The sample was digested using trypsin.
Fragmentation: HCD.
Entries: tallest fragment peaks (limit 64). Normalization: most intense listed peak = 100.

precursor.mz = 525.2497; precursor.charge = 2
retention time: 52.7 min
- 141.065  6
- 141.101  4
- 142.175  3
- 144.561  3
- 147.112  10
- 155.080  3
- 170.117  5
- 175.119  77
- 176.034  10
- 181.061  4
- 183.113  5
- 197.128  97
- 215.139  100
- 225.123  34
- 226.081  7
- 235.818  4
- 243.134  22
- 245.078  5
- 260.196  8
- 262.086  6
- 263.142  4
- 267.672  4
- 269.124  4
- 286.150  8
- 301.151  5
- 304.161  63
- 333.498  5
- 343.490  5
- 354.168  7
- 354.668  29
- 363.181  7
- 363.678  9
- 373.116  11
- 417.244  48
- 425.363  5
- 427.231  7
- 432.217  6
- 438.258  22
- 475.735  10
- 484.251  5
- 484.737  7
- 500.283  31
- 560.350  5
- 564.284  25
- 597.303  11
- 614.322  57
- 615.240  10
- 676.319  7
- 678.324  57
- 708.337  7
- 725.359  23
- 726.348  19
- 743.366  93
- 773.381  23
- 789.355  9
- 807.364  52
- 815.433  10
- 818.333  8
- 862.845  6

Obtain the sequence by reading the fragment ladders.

The precursor at m/z 525.2497 with charge 2+ has a neutral mass of 1048.485 Da.

Series: y; read from: C-terminus; start: water plus a proton (19.018):
y1 175.119: +156.101 = R
y2 304.161: +129.042 = E
y3 417.244: +113.083 = L/I
y4 564.284: +147.040 = M(+15.99)
y5 678.324: +114.040 = N
y6 807.364: +129.040 = E
MH+ exceeds the last y ion by 242.13, corresponding to perhaps E + L/I, or K + N (order unknown)

That gives <242.13>ENM[Oxidation]LER; these steps do not settle the rest. Any L could be I.

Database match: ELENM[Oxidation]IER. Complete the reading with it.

242.13 = EL (calculated 242.127)
The peptide's calculated mass is 1048.486 Da.

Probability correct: 99%
Fragment matches:
175.12,y1+
215.14,a2+
225.12,b2-H2O+
243.13,b2+
262.09,internal NM[Oxidation]
286.15,y2-H2O+
304.16,y2+
354.17,b3-H2O+
417.24,y3+
500.28,y4-CH4SO+
564.28,y4+
614.32,y5-CH4SO+
615.24,b5-H2O+
678.32,y5+
743.37,y6-CH4SO+
789.36,y6-H2O+
807.36,y6+